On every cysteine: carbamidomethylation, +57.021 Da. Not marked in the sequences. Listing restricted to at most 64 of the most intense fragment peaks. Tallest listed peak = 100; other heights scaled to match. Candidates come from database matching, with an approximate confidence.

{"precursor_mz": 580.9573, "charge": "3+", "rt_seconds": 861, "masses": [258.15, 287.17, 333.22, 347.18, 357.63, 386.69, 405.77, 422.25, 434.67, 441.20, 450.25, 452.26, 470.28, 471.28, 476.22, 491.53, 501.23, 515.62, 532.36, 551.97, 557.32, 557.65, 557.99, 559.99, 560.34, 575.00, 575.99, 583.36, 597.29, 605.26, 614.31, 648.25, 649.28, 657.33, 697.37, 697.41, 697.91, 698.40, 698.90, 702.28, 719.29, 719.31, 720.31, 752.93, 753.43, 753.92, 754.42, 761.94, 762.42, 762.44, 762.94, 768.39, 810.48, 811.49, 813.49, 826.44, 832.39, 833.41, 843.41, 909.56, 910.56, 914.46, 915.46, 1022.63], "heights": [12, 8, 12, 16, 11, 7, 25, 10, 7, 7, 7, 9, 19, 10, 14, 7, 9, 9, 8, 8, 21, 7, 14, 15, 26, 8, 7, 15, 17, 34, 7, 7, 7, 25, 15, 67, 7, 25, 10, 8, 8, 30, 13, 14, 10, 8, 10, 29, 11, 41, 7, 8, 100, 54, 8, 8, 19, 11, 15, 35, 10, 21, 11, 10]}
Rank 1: AM(ox)QEENLVLNLHGEK, probability 0.99
Modifications: oxidation on M2
Monoisotopic mass: 1739.8512 Da
Error: -0.7 ppm
Explained intensity: 55%
Peak labels: 258.15: y2-H2O+ | 333.22: y3+ | 347.18: b3+ | 405.77: y7++ | 452.26: y4-H2O+ | 470.28: y4+ | 476.22: b4+ | 559.99: y10-H2O++ | 575.00: precursor-H2O+++ | 583.36: y5+ | 605.26: b5+ | 697.41: y6+ | 697.91: y12++ | 702.28: b6-NH3+ | 719.31: b6+ | 720.31: b6+ M+1 | 761.94: y13++ | 810.48: y7+ | 811.49: y7+ M+1 | 826.44: y14-H2O++ | 832.39: b7+ | 833.41: b7+ M+1 | 909.56: y8+ | 910.56: y8+ M+1 | 1022.63: y9+

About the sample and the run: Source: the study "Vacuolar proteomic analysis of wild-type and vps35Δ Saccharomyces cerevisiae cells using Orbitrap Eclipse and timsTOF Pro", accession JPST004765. Sample species: Saccharomyces cerevisiae. Label-free proteomics of vacuoles isolated from wild-type and vps35Δ (retromer-deficient) Saccharomyces cerevisiae BY4741 cells harvested at stationary phase. The aim is to identify retromer cargoes that accumulate on vacuoles when retromer fails and that promote vacuolar membrane curvature linked to lipid droplet degradation. Sample details: strain: BY4741; material: isolated vacuoles; genotype: wild type; time: stationary phase. Protein cleavage by trypsin. Fragment tolerance: 0.5 m/z.